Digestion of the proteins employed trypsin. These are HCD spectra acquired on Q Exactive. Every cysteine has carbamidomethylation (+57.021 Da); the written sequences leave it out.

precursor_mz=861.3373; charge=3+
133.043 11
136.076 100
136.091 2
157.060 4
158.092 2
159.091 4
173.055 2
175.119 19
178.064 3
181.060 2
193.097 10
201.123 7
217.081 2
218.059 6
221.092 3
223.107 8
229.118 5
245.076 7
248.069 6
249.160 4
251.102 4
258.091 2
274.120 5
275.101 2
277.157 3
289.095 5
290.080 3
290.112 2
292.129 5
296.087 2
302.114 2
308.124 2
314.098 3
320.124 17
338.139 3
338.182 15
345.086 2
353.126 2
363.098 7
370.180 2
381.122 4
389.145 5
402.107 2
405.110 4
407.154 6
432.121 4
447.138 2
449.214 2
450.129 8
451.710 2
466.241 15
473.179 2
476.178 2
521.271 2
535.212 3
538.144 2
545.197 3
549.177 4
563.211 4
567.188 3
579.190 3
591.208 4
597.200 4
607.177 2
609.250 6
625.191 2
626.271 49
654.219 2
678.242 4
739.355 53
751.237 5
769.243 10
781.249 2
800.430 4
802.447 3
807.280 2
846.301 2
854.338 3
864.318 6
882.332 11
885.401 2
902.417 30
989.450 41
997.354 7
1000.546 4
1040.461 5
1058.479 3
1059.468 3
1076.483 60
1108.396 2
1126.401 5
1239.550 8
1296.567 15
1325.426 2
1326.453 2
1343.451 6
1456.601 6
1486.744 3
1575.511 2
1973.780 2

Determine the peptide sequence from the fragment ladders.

Precursor neutral mass is 2580.990 Da (m/z 861.3373, charge state 3+).

y ions: C-terminus first, starting mass water plus a proton (19.018):
y1 175.119: +156.101 = R
y2 338.182: +163.063 = Y
y3 466.241: +128.059 = Q
y4 626.271: +160.030 = C(+57.02)
y5 739.355: +113.084 = L/I
y6 902.417: +163.062 = Y
y7 989.450: +87.033 = S
y8 1076.483: +87.033 = S
y9 1239.550: +163.067 = Y
y10 1296.567: +57.017 = G
y11 1456.601: +160.034 = C(+57.02)
Beyond the last y ion, up to the whole peptide (MH+): 1125.40 = an unresolved gap

Beginning at a proton (1.007), read the b ions from the N-terminus:
b2 173.055: +172.048 = a gap that fits D + G (order open)
b3 320.124: +147.069 = F
b4 407.154: +87.030 = S
b5 567.188: +160.034 = C(+57.02)
b6 654.219: +87.031 = S
b7 769.243: +115.024 = D
b8 882.332: +113.089 = L/I
b9 997.354: +115.022 = D
b10 1126.401: +129.047 = E
b12 1343.451: +217.050 = a gap that fits C(+57.02) + G (order open)

The steps fix [172.048]FSCSDLDECGYSSYLCQYR, where a mass stands for residues that they leave open. L is written for L/I.

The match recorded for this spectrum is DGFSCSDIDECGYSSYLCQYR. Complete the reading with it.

DG weighs 172.048, for the gap of 172.048.
Peptide mass: 2580.983 Da (calculated).

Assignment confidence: confident, 99%
Identified fragments:
- 133.04: immonium C(cam)
- 136.08: immonium Y
- 158.09: y1-NH3
- 173.06: b2
- 175.12: y1
- 193.10: int. GY-CO
- 201.12: int. DI-CO
- 217.08: int. DE-CO
- 218.06: int. CG
- 221.09: int. GY
- 223.11: int. YS-CO
- 229.12: int. DI
- 245.08: int. DE
- 248.07: int. SC
- 249.16: int. YL-CO
- 251.10: int. YS
- 274.12: int. LC
- 277.16: int. YL
- 289.10: int. CQ
- 290.08: int. EC
- 290.11: int. GYS-H2O
- 292.13: a3
- 302.11: b3-H2O
- 308.12: int. GYS
- 320.12: b3
- 338.18: y2
- 345.09: int. CSD-H2O
- 363.10: int. CSD
- 370.18: y5(2+)
- 381.12: int. CGY
- 389.15: b4-H2O
- 405.11: int. DEC
- 407.15: b4
- 449.21: y3-NH3
- 450.13: int. SCSD
- 451.71: y6(2+)
- 466.24: y3
- 476.18: int. CSDI
- 549.18: b5-H2O
- 567.19: b5
- 609.25: y4-NH3
- 626.27: y4
- 654.22: b6
- 739.36: y5
- 751.24: b7-H2O
- 769.24: b7
- 854.34: a8
- 864.32: b8-H2O
- 882.33: b8
- 885.40: y6-NH3
- 902.42: y6
- 989.45: y7
- 997.35: b9
- 1058.48: y8-H2O
- 1076.48: y8
- 1108.40: b10-H2O
- 1126.40: b10
- 1239.55: y9
- 1296.57: y10
- 1325.43: b12-H2O
- 1343.45: b12
- 1456.60: y11